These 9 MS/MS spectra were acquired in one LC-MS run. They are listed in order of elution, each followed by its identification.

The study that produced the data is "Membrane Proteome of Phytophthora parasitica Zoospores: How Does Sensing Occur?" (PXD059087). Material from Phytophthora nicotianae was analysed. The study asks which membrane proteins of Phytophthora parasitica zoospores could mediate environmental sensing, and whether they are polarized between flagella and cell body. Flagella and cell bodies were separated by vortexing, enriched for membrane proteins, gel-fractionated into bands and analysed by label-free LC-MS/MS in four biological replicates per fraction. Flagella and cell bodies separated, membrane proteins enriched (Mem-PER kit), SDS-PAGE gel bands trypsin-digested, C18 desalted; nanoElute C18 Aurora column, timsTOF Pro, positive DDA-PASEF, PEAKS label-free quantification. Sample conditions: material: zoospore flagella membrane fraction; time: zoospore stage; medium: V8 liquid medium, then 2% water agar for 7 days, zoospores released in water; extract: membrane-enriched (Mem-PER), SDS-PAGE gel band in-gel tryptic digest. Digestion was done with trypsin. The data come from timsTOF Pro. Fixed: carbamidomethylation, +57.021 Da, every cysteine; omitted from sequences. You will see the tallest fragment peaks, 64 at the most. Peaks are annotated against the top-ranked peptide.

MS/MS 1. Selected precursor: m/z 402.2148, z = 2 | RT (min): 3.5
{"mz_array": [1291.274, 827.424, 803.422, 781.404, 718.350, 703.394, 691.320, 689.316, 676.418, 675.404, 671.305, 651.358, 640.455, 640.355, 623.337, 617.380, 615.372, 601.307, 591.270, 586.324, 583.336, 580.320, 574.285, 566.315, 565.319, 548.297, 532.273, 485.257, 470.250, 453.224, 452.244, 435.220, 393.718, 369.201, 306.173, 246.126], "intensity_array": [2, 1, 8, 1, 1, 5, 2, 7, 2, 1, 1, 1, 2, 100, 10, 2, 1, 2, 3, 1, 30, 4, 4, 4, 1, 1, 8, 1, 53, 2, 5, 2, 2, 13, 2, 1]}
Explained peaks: 369.201 -> y3 +GHR, 470.250 -> y4 +T, 583.336 -> y5 +I, 640.355 -> y6 +G, 435.220 -> b4, 452.244 -> y4-H2O, 453.224 -> y4-NH3, 565.319 -> y5-H2O, 623.337 -> y6-NH3, 803.422 -> precursor
Ranked matches:
- YGITGHR, probability 0.99
Calculated monoisotopic mass: 802.4086 Da | Explained intensity: 78% | Backbone bonds with an ion: 4 of 6 | Neutral mass: 802.415 Da

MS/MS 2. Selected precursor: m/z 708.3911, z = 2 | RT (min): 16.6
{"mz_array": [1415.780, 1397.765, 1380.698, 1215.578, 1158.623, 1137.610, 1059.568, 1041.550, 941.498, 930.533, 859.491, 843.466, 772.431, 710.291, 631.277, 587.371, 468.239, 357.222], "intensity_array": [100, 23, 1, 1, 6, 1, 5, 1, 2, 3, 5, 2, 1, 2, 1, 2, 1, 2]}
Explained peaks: 859.491 -> y8, 930.533 -> y9 +A, 1059.568 -> y10 +E, 1158.623 -> y11 +V, 941.498 -> b9, 1041.550 -> y10-H2O, 468.239 -> b4-H2O, 1137.610 -> b11-H2O, 1415.780 -> precursor
Ranked matches:
- EKVEAGDVITINK, probability 0.90
Calculated monoisotopic mass: 1414.7668 Da | Explained intensity: 78% | Backbone bonds with an ion: 5 of 12 | Neutral mass: 1414.768 Da

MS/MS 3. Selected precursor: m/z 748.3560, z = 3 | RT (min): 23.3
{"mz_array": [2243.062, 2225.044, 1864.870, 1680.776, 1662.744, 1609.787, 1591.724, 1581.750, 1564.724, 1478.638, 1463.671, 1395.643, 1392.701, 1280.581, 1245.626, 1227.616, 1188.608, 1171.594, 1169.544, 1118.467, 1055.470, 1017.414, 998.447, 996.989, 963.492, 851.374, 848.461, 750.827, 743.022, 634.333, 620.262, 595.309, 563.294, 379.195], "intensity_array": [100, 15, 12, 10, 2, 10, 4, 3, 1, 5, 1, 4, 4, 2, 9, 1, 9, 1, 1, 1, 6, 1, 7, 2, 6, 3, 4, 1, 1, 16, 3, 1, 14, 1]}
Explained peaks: 563.294 -> y4, 634.333 -> y5 +A, 848.461 -> y7 +TL, 963.492 -> y8 +D, 1188.608 -> y10 +PQ, 1245.626 -> y11 +G, 1392.701 -> y12 +F, 1864.870 -> y17, 996.989 -> y18++ +K, 379.195 -> b3 +SYK, 851.374 -> b8, 998.447 -> b9 +F, 1055.470 -> b10 +G, 1280.581 -> b12 +PQ, 1680.776 -> b16, 1171.594 -> y10-NH3, 1227.616 -> y11-H2O, 1478.638 -> b14-H2O, 1591.724 -> b15-H2O, 1662.744 -> b16-H2O, 2243.062 -> precursor
Ranked matches:
- SYKPGSCAFGPQDTLAPYQR, probability 0.90
Calculated monoisotopic mass: 2242.0477 Da | Explained intensity: 83% | Backbone bonds with an ion: 9 of 19 | Organism: Phytophthora nicotianae | Neutral mass: 2242.046 Da

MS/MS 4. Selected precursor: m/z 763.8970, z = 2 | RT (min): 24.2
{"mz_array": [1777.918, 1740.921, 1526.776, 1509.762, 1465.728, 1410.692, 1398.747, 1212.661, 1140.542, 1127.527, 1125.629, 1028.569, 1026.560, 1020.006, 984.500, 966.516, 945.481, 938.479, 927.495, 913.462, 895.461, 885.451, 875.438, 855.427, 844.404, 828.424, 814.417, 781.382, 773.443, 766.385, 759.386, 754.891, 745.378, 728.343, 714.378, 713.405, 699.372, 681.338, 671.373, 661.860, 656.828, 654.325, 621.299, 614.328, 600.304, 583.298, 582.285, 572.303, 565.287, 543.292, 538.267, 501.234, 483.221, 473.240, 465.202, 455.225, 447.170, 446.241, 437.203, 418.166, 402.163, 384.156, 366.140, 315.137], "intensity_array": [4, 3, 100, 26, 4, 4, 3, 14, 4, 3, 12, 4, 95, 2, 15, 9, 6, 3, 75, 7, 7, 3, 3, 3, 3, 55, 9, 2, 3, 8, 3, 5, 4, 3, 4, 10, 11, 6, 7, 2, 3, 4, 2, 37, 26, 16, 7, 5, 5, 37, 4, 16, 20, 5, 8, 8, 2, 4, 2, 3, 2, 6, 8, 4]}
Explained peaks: 446.241 -> y4, 543.292 -> y5 +P, 614.328 -> y6 +A, 713.405 -> y7 +V, 828.424 -> y8 +D, 927.495 -> y9 +V, 1026.560 -> y10 +V, 1125.629 -> y11 +V, 1212.661 -> y12 +S, 402.163 -> b4, 501.234 -> b5 +V, 600.304 -> b6 +V, 699.372 -> b7 +V, 913.462 -> b9 +DV, 984.500 -> b10 +A, 661.860 -> y13-H2O++, 384.156 -> b4-H2O, 483.221 -> b5-H2O, 582.285 -> b6-H2O, 895.461 -> b9-H2O, 473.240 -> a5, 572.303 -> a6, 671.373 -> a7, 754.891 -> precursor-H2O++
Ranked matches:
- EGQSVVVDVAPGVDR, probability 0.99
Calculated monoisotopic mass: 1525.7736 Da | Explained intensity: 62% | Backbone bonds with an ion: 9 of 14 | Neutral mass: 1525.779 Da

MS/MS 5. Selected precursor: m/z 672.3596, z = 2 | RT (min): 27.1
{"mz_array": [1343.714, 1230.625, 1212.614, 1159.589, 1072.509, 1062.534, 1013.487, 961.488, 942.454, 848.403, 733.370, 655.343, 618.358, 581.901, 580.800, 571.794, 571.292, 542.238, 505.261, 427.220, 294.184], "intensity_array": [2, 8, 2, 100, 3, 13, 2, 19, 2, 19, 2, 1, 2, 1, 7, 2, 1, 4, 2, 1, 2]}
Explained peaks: 505.261 -> y5, 733.370 -> y7 +DL, 848.403 -> y8 +D, 961.488 -> y9 +I, 1062.534 -> y10 +T, 1159.589 -> y11 +P, 1230.625 -> y12 +A, 571.292 -> y11-H2O++, 1212.614 -> y12-H2O, 1343.714 -> precursor, 427.220 -> int(PTID)
Ranked matches:
- LAPTIDDLSEAAK, probability 0.99
Calculated monoisotopic mass: 1342.6980 Da | Explained intensity: 87% | Backbone bonds with an ion: 7 of 12 | Organism: Phytophthora nicotianae | Neutral mass: 1342.705 Da

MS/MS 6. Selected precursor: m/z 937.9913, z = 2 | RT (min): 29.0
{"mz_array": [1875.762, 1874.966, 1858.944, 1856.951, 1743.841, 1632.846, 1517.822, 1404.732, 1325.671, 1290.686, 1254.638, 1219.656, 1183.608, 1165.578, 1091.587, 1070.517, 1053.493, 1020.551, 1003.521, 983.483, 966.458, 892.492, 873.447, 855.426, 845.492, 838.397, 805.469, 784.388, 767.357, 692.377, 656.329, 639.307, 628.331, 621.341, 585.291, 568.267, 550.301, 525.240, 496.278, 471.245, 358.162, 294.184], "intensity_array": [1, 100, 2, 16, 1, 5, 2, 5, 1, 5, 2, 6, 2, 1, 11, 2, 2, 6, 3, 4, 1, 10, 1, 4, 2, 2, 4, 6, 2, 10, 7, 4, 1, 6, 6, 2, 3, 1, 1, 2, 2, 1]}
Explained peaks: 294.184 -> y2 +FK, 550.301 -> y4 +QQ, 621.341 -> y5 +A, 692.377 -> y6 +A, 805.469 -> y7 +L, 892.492 -> y8 +S, 1020.551 -> y9 +Q, 1091.587 -> y10 +A, 1219.656 -> y11 +Q, 1290.686 -> y12 +A, 1404.732 -> y13 +N, 1517.822 -> y14 +L, 1632.846 -> y15 +D, 358.162 -> b3 +IED, 471.245 -> b4 +L, 585.291 -> b5 +N, 656.329 -> b6 +A, 784.388 -> b7 +Q, 855.426 -> b8 +A, 983.483 -> b9 +Q, 1070.517 -> b10 +S, 1183.608 -> b11 +L, 1254.638 -> b12 +A, 1325.671 -> b13 +A, 1003.521 -> y9-NH3, 568.267 -> b5-NH3, 639.307 -> b6-NH3, 767.357 -> b7-NH3, 838.397 -> b8-NH3, 966.458 -> b9-NH3, 1053.493 -> b10-NH3, 1165.578 -> b11-H2O, 628.331 -> a6, 1874.966 -> precursor
Ranked matches:
- IEDLNAQAQSLAAQQFK, probability 0.99
Calculated monoisotopic mass: 1873.9534 Da | Explained intensity: 90% | Backbone bonds with an ion: 13 of 16 | Neutral mass: 1873.968 Da

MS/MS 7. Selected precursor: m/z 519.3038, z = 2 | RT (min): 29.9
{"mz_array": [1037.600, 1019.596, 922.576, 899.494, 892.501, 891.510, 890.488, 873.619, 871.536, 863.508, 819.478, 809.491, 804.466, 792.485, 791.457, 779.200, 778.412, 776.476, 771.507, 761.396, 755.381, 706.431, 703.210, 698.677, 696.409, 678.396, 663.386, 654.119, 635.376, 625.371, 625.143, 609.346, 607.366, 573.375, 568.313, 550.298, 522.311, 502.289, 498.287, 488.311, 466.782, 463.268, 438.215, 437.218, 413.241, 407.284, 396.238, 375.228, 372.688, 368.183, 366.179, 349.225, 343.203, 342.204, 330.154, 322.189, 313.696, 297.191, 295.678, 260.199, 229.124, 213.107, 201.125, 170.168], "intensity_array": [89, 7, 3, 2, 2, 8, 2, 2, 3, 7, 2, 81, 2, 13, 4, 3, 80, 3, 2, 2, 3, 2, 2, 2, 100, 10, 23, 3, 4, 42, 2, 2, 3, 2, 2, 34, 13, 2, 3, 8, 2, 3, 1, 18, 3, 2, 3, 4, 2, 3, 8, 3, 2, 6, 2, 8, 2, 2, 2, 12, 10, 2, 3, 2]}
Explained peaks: 260.199 -> y2 +LK, 375.228 -> y3 +D, 488.311 -> y4 +L, 625.371 -> y5 +H, 696.409 -> y6 +A, 809.491 -> y7 +L, 922.576 -> y8 +L, 342.204 -> b3 +DLL, 413.241 -> b4 +A, 550.298 -> b5 +H, 663.386 -> b6 +L, 778.412 -> b7 +D, 607.366 -> y5-H2O, 678.396 -> y6-H2O, 201.125 -> a2, 1037.600 -> precursor, 322.189 -> int(LAH), 366.179 -> int(HLD), 437.218 -> int(AHLD)
Ranked matches:
- DLLAHLDLK, probability 0.99
Calculated monoisotopic mass: 1036.5917 Da | Explained intensity: 78% | Backbone bonds with an ion: 7 of 8 | Neutral mass: 1036.593 Da

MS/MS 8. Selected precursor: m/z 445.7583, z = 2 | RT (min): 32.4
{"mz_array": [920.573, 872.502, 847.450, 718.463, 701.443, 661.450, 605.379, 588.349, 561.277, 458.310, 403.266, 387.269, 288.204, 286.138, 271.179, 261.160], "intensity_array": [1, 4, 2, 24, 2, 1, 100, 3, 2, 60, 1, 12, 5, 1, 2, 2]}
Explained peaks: 288.204 -> y2 +LR, 387.269 -> y3 +V, 458.310 -> y4 +A, 605.379 -> y5 +F, 718.463 -> y6 +L, 286.138 -> b3 +GDL, 271.179 -> y2-NH3, 588.349 -> y5-NH3, 701.443 -> y6-NH3, 261.160 -> int(LF)
Ranked matches:
- GDLFAVLR, probability 0.99
Calculated monoisotopic mass: 889.5022 Da | Explained intensity: 94% | Backbone bonds with an ion: 5 of 7 | Organism: Phytophthora nicotianae | Neutral mass: 889.502 Da

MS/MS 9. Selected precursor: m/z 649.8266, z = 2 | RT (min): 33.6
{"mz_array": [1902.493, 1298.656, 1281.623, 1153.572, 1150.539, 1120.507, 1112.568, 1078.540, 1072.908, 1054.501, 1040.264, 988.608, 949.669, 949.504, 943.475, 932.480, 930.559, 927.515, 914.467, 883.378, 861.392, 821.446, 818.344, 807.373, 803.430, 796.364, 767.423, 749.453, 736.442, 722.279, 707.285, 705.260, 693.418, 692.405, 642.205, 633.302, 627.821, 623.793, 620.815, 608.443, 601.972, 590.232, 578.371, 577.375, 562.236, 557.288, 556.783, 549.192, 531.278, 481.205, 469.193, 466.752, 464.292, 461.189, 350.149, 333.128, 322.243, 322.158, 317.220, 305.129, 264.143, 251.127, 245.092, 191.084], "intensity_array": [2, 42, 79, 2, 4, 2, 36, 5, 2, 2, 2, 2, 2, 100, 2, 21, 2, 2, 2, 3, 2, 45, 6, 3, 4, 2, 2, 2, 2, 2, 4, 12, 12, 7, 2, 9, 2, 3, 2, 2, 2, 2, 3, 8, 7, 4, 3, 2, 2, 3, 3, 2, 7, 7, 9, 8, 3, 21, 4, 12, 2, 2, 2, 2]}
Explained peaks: 317.220 -> y3 +GLK, 464.292 -> y4 +F, 577.375 -> y5 +L, 692.405 -> y6 +D, 821.446 -> y7 +E, 949.504 -> y8 +Q, 1112.568 -> y9 +Y, 556.783 -> y9++, 350.149 -> b2 +WY, 722.279 -> b5 +QED, 803.430 -> y7-H2O, 932.480 -> y8-NH3, 461.189 -> b3-NH3, 590.232 -> b4-NH3, 705.260 -> b5-NH3, 818.344 -> b6-NH3, 322.158 -> a2, 1298.656 -> precursor
Ranked matches:
- WYQEDLFGLK, probability 0.99
Calculated monoisotopic mass: 1297.6343 Da | Explained intensity: 60% | Backbone bonds with an ion: 7 of 9 | Neutral mass: 1297.639 Da